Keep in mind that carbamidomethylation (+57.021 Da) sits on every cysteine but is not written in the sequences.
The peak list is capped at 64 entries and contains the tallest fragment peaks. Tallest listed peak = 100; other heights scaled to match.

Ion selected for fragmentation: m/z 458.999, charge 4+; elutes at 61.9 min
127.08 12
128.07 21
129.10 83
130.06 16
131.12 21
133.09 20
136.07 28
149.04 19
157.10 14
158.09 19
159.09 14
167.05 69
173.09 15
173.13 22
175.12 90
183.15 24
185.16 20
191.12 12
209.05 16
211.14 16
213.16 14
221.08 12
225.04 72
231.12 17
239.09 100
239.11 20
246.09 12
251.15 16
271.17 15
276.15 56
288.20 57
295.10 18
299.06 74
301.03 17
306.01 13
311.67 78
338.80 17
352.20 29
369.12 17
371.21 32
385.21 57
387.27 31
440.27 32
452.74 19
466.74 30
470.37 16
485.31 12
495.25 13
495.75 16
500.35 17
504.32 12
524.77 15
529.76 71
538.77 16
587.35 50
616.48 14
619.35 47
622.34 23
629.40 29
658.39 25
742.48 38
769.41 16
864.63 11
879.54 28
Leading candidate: RGISHAFYGSVAEAVLR, confident
Modified residues: none; Molecular formula: C82H129N25O23; Calculated monoisotopic mass: 1831.9693 Da; Cleavages seen: 11 of 16; Source protein: Putative Universal stress protein (NITMOv2_3828, A0A0K2GHW2); Protein's organism: Nitrospira moscoviensis; Stretches of unproven order: R1-H5, E13-A14
Fragment annotation: imm(Y) at 136.07; y1-NH3+ at 158.09; y1+ at 175.12; y2-NH3+ at 271.17; b5++ at 276.15; y2+ at 288.20; b6++ at 311.67; b7++ at 385.21; y3+ at 387.27; b8++ at 466.74; b9++ at 495.25; b10-H2O++ at 529.76; b10++ at 538.77; y5+ at 587.35; b6+ at 622.34; y6+ at 658.39; b7+ at 769.41

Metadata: The biological material was derived from Nitrospira moscoviensis. The enzyme used for digestion was trypsin. The instrument in this experiment was Q Exactive.